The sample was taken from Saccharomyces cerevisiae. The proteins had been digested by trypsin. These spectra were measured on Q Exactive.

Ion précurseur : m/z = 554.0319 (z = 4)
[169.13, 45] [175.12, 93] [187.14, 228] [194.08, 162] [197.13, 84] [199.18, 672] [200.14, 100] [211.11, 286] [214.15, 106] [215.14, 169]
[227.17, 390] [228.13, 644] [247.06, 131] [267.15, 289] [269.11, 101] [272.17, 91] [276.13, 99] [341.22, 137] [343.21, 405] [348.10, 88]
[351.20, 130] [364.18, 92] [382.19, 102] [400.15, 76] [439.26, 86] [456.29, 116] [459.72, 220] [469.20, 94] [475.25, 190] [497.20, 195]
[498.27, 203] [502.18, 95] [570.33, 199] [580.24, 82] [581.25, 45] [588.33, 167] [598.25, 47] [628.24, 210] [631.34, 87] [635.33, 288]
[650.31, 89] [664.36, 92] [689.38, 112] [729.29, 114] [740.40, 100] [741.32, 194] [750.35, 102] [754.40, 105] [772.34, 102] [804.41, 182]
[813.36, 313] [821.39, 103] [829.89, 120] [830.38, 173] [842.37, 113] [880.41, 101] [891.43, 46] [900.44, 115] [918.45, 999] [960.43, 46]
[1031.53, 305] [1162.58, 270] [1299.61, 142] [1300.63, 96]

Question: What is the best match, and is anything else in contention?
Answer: VQLLTPC(mmts)LHMLPADHFGFK (99%)

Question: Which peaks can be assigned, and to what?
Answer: {"200.14": "a(2)", "211.11": "b(2)-NH3", "228.13": "b(2)", "341.22": "b(3)", "348.10": "int. TPC(mmts)", "351.20": "y(3)", "382.19": "int. LHM", "400.15": "int. C(mmts)LH", "459.72": "y(8)²⁺", "497.20": "int. PC(mmts)LH", "498.27": "y(4)", "628.24": "int. PC(mmts)LHM", "635.33": "y(5)", "650.31": "y(11)²⁺", "750.35": "y(6)", "772.34": "y(13)-H2O²⁺", "821.39": "y(7)", "829.89": "y(14)²⁺", "830.38": "y(14)²⁺+i", "880.41": "y(15)²⁺", "900.44": "y(8)-H2O", "918.45": "y(8)", "1031.53": "y(9)", "1162.58": "y(10)", "1299.61": "y(11)"}

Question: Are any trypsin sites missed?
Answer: Missed cleavages: none.

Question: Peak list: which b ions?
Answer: b2 and b3.

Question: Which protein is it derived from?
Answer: Lysine--tRNA ligase, cytoplasmic (KRS1, P15180), residues 206 to 224.

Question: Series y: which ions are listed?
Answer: y3, y4, y5, y6, y7, y8, y9, y10, y11, y14 and y15.